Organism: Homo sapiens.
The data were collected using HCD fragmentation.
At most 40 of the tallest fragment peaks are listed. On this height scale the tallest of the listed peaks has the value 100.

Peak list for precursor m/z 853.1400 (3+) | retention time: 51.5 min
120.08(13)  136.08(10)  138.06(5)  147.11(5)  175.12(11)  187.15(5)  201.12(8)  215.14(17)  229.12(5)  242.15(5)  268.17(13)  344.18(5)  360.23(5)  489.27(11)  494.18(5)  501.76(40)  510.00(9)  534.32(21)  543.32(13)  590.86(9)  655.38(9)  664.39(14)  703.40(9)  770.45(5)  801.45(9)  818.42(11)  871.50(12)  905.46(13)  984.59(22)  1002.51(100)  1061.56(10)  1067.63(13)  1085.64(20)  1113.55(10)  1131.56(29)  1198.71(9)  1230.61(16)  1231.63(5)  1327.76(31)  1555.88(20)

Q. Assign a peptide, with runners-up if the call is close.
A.
1) [Acetyl]-VKTLTGKTITLEVEPSDTIENVK (prob. 0.99)

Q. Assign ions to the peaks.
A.
  147.11 y1
  187.15 int TL-CO
  201.12 int EV-CO
  215.14 int TL
  229.12 int EV
  344.18 int TLE
  360.23 y3
  489.27 y4
  501.76 y9(2+)
  534.32 b10-H2O(2+)
  543.32 b10(2+)
  590.86 b11-H2O(2+)
  655.38 b12-H2O(2+)
  664.39 b12(2+)
  703.40 y6
  818.42 y7
  905.46 y8
  984.59 b9
  1002.51 y9
  1067.63 b10-H2O
  1085.64 b10
  1113.55 y10-H2O
  1131.56 y10
  1230.61 y11
  1327.76 b12
  1555.88 b14

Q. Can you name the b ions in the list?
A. b9, b10, b12 and b14.

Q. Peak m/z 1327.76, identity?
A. The signal at m/z 1327.76 is annotated b12: the first 12 residues (VKTLTGKTITLE), charge 1+.